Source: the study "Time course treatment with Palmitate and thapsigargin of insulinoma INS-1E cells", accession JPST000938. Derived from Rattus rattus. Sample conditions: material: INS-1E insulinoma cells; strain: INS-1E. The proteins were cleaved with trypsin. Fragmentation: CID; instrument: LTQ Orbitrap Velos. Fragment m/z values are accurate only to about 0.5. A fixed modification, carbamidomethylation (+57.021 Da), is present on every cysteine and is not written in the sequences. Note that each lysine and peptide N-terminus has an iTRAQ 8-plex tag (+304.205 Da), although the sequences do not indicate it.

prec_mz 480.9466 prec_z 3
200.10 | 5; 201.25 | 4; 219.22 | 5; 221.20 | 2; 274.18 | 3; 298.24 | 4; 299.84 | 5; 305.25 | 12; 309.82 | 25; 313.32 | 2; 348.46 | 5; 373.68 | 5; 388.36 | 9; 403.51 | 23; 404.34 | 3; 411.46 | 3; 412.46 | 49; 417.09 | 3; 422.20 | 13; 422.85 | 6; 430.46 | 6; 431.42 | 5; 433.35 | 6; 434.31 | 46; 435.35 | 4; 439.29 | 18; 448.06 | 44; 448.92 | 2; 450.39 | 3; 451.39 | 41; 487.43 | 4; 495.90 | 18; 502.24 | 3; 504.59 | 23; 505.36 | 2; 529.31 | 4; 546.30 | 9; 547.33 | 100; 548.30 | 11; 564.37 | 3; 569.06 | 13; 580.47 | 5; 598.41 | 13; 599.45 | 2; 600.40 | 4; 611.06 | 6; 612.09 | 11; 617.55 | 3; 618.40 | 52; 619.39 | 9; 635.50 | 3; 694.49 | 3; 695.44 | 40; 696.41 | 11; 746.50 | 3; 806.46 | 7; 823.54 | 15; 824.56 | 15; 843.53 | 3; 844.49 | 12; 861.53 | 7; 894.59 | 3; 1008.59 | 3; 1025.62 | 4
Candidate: IEAENEK
Estimated confidence: moderate
Also possible: LEAENEK, very weak
Measured neutral mass: 1439.818 Da
Peak assignments (top candidate):
200.10 | 5 "unassigned"; 201.25 | 4 "unassigned"; 219.22 | 5 "unassigned"; 221.20 | 2 "unassigned"; 274.18 | 3 "unassigned"; 298.24 | 4 "unassigned"; 299.84 | 5 "unassigned"; 305.25 | 12 "unassigned"; 309.82 | 25 "b3++"; 313.32 | 2 "unassigned"; 348.46 | 5 "unassigned"; 373.68 | 5 "unassigned"; 388.36 | 9 "unassigned"; 403.51 | 23 "y4-H2O++"; 404.34 | 3 "unassigned"; 411.46 | 3 "unassigned"; 412.46 | 49 "y4++"; 417.09 | 3 "unassigned"; 422.20 | 13 "b5-H2O++"; 422.85 | 6 "unassigned"; 430.46 | 6 "unassigned"; 431.42 | 5 "unassigned"; 433.35 | 6 "y1-H2O"; 434.31 | 46 "y1-NH3"; 435.35 | 4 "y1-NH3 iso1"; 439.29 | 18 "unassigned"; 448.06 | 44 "y5++"; 448.92 | 2 "unassigned"; 450.39 | 3 "unassigned"; 451.39 | 41 "y1"; 487.43 | 4 "unassigned"; 495.90 | 18 "b6++"; 502.24 | 3 "unassigned"; 504.59 | 23 "unassigned"; 505.36 | 2 "unassigned"; 529.31 | 4 "b2-H2O"; 546.30 | 9 "unassigned"; 547.33 | 100 "b2"; 548.30 | 11 "b2 iso1"; 564.37 | 3 "unassigned"; 569.06 | 13 "unassigned"; 580.47 | 5 "y2"; 598.41 | 13 "unassigned"; 599.45 | 2 "unassigned"; 600.40 | 4 "b3-H2O"; 611.06 | 6 "unassigned"; 612.09 | 11 "unassigned"; 617.55 | 3 "unassigned"; 618.40 | 52 "b3"; 619.39 | 9 "b3 iso1"; 635.50 | 3 "unassigned"; 694.49 | 3 "y3"; 695.44 | 40 "unassigned"; 696.41 | 11 "unassigned"; 746.50 | 3 "unassigned"; 806.46 | 7 "unassigned"; 823.54 | 15 "y4"; 824.56 | 15 "unassigned"; 843.53 | 3 "b5-H2O"; 844.49 | 12 "b5-NH3"; 861.53 | 7 "b5"; 894.59 | 3 "y5"; 1008.59 | 3 "unassigned"; 1025.62 | 4 "unassigned"